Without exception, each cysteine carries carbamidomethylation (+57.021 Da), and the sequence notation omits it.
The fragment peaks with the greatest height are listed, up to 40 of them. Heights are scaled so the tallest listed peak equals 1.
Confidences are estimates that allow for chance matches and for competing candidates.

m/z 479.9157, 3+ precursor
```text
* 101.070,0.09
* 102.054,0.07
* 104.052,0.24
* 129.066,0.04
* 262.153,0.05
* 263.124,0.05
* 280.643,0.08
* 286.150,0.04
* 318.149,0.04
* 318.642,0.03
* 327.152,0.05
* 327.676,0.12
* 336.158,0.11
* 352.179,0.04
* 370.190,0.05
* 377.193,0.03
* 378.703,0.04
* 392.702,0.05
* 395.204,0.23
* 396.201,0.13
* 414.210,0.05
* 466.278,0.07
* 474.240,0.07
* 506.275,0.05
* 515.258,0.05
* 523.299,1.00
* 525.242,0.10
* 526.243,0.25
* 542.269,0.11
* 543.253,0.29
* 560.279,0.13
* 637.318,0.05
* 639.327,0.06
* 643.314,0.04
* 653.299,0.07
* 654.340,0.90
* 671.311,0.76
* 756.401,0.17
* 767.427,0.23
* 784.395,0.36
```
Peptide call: ERQEQLMGYRK
Probability: 0.99
Modified residues: none; Chemical formula: C60H100N20O19S; Monoisotopic mass: 1436.7194 Da; Mass error: +4.1 ppm; Intensity explained: 85%; Bonds covered: 7 of 10; Source protein: E3 SUMO-protein ligase CBX4 (CBX4, O00257); Residues the ladder does not order: E1-R2, Y9-K11
Assigned peaks:
```text
* 101.070,0.09 immonium Q
* 102.054,0.07 a1
* 104.052,0.24 immonium M
* 129.066,0.04 ?
* 262.153,0.05 y4++
* 263.124,0.05 b4-H2O++
* 280.643,0.08 ?
* 286.150,0.04 b2
* 318.149,0.04 ?
* 318.642,0.03 ?
* 327.152,0.05 b5-H2O++
* 327.676,0.12 y5++
* 336.158,0.11 b5++
* 352.179,0.04 ?
* 370.190,0.05 ?
* 377.193,0.03 GYR internal
* 378.703,0.04 ?
* 392.702,0.05 b6++
* 395.204,0.23 ?
* 396.201,0.13 b3-H2O
* 414.210,0.05 b3
* 466.278,0.07 y3
* 474.240,0.07 precursor-NH3+++
* 506.275,0.05 y4-NH3
* 515.258,0.05 a4
* 523.299,1.00 y4
* 525.242,0.10 b4-H2O
* 526.243,0.25 ?
* 542.269,0.11 RQEQ internal
* 543.253,0.29 b4
* 560.279,0.13 ?
* 637.318,0.05 y5-NH3
* 639.327,0.06 ?
* 643.314,0.04 a5
* 653.299,0.07 b5-H2O
* 654.340,0.90 y5
* 671.311,0.76 b5
* 756.401,0.17 a6
* 767.427,0.23 y6
* 784.395,0.36 b6
```

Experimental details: Organism: Homo sapiens. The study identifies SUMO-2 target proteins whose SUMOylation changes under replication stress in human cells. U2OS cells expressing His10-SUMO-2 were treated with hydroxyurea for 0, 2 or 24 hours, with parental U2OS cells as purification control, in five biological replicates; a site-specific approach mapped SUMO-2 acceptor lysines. Recorded for this sample: strain: U2OS; extract: His10-SUMO-2 conjugate purification (denaturing). Digestion was done with trypsin. Peptides were fragmented with HCD.